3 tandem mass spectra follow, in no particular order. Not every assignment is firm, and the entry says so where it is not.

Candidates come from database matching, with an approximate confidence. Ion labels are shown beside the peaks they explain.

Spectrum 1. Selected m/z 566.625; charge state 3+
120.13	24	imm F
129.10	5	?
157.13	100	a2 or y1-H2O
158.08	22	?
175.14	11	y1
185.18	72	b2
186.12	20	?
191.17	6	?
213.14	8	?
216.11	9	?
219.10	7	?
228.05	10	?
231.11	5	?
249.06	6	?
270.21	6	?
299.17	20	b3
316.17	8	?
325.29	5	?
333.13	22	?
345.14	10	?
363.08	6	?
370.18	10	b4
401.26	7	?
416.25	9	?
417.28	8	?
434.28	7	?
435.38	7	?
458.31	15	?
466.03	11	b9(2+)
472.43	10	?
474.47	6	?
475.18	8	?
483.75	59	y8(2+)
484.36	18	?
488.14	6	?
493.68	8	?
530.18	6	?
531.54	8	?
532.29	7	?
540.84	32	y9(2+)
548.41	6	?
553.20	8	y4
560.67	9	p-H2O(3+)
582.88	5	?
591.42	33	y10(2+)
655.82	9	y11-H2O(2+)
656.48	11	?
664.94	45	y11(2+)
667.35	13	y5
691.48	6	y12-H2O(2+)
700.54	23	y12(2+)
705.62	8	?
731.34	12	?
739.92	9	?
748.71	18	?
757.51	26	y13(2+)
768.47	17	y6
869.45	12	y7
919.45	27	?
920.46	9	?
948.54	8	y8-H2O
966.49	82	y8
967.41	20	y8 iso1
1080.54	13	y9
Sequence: ALNAFTNPTTNSYKR 50% or AINAFTNPTTNSYKR 50%
The I/L forms fit the peaks equally well.

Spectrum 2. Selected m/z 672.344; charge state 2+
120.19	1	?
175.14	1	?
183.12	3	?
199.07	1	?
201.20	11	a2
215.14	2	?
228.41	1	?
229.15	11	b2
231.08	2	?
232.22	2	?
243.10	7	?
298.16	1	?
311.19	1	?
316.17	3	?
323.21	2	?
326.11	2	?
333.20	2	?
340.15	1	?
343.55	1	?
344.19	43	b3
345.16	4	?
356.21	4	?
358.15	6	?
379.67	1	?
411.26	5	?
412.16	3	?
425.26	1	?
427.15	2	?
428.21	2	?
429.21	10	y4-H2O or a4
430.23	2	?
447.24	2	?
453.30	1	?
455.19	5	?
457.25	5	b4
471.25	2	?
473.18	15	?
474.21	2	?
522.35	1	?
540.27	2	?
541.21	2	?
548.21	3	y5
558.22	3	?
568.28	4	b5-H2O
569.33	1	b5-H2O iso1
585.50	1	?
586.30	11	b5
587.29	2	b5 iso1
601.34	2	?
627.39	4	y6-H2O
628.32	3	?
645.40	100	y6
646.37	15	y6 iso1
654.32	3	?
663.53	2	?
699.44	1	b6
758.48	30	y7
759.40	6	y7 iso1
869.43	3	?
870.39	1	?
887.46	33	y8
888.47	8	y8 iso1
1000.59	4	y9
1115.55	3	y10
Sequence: IDDIELPTNTGR 99%
Monoisotopic mass: 1342.6729 Da
Explained intensity: 73%

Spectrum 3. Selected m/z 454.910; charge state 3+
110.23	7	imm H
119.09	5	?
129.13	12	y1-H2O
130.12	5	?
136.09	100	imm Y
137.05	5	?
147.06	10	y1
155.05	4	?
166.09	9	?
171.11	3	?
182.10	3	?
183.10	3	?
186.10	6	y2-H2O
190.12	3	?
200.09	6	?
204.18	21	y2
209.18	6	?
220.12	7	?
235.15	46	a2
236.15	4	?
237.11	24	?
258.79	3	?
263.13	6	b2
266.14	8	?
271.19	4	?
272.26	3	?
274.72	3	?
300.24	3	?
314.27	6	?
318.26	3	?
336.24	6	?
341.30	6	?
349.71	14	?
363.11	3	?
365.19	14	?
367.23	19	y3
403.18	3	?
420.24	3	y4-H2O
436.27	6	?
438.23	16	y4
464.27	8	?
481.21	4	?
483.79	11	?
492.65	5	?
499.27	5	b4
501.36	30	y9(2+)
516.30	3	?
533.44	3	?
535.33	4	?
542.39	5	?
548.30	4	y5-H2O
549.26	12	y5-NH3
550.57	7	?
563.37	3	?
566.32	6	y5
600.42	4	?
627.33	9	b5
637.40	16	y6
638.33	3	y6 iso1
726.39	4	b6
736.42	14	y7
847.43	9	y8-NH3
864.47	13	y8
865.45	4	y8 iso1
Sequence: YVVHQVAQAYGK 99%
Monoisotopic mass: 1361.7092 Da
Explained intensity: 62%

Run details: Species in the dataset: Rhizobium sp. Leaf68 and Sphingomonas sp. Leaf257. Cell pellets lysed in urea with sonication, reduced, alkylated, trypsin digested, C18 desalted; analysed by nanoUPLC on Orbitrap Fusion Tribrid, 3% ACN/0.1% FA resolubilization. Digestion: trypsin. The instrument was Orbitrap Fusion, and the fragmentation method was HCD. The fragment scans are low resolution (about ±0.5 m/z).